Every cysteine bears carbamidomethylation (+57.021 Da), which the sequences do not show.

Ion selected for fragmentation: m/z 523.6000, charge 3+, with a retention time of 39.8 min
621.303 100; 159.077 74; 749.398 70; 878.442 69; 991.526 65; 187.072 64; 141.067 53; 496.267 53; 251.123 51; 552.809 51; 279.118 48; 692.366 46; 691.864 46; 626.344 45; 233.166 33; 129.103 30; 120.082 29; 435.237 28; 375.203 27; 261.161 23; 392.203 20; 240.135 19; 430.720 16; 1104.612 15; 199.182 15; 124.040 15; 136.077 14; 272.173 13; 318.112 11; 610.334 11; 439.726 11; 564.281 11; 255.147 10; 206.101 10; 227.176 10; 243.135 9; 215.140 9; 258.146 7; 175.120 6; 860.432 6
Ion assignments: 175.120 -> y1 +R; 272.173 -> y2 +P; 435.237 -> y3 +Y; 564.281 -> y4 +E; 621.303 -> y5 +G; 749.398 -> y6 +K; 375.203 -> y6++; 878.442 -> y7 +E; 439.726 -> y7++; 991.526 -> y8 +L; 496.267 -> y8++; 1104.612 -> y9 +I; 552.809 -> y9++; 626.344 -> y10++ +F; 691.864 -> y11++ +M; 187.072 -> b2 +GE; 318.112 -> b3 +M; 255.147 -> y2-NH3; 860.432 -> y7-H2O; 430.720 -> y7-H2O++; 159.077 -> a2; 199.182 -> int. IL-CO; 215.140 -> int. LE-CO; 227.176 -> int. IL; 233.166 -> int. FI-CO; 240.135 -> int. EK-H2O; 243.135 -> int. LE; 251.123 -> int. MF-CO; 258.146 -> int. EK; 261.161 -> int. FI; 279.118 -> int. MF; 392.203 -> int. MFI; 120.082 -> immonium F; 136.077 -> immonium Y; 692.366 -> y11++ isotope
What it could be:
- GEMFILEKGEYPR	99%
Mods: none | Formula: C71H109N17O21S | Calculated mass: 1567.7705 Da | Precursor error: +4.9 ppm | Backbone bonds with an ion: 11 of 12 | Protein match: Beta-crystallin B1 (CRYBB1, P53674) | Protein's organism: Homo sapiens | Residues the ladder does not order: G1-E2

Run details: Sampled organism(s): Homo sapiens. The peptides result from digestion with trypsin. Which fragmentation method? HCD.